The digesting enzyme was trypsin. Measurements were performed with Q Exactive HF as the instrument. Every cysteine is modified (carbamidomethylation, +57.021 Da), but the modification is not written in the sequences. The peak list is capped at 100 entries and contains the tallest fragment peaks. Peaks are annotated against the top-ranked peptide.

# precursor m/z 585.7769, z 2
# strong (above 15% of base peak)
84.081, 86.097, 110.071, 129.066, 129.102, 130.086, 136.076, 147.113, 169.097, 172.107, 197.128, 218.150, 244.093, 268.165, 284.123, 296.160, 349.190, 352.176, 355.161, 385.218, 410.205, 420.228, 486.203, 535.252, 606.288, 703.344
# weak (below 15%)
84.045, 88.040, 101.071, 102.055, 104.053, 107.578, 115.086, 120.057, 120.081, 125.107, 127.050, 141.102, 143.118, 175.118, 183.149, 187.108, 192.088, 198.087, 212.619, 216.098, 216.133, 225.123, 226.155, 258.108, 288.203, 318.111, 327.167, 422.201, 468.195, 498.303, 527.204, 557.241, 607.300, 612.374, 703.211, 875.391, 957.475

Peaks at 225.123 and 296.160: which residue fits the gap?
A gap of 71.037 fits alanine (A), residue mass 71.037.

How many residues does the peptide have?
Residue count: 12.

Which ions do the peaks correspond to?
84.045: a1
84.081: immonium K-NH3
86.097: immonium L/I
88.040: immonium D
101.071: immonium Q
104.053: immonium M
129.066: AG internal
129.102: y1-H2O
130.086: y1-NH3
141.102: PA-CO internal
147.113: y1
169.097: PA internal
197.128: a2
218.150: y2
225.123: b2
244.093: AGD internal
258.108: ADA internal
268.165: a3
284.123: DPA internal
296.160: b3
318.111: DAM internal
349.190: y3
352.176: y7^2
355.161: PADA internal
420.228: y4
486.203: PADAM internal
535.252: y5
557.241: PADAMA internal
606.288: y6
703.344: y7
875.391: y9

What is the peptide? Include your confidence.
  (-17.03)-QLAGDPADAMAK | 0.99

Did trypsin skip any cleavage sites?
Missed sites: 0.

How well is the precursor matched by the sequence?
Using the theoretical m/z of 585.7766, one obtains an error of +0.5 ppm.

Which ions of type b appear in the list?
b2 and b3.

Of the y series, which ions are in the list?
y1, y2, y3, y4, y5, y6, y7 and y9.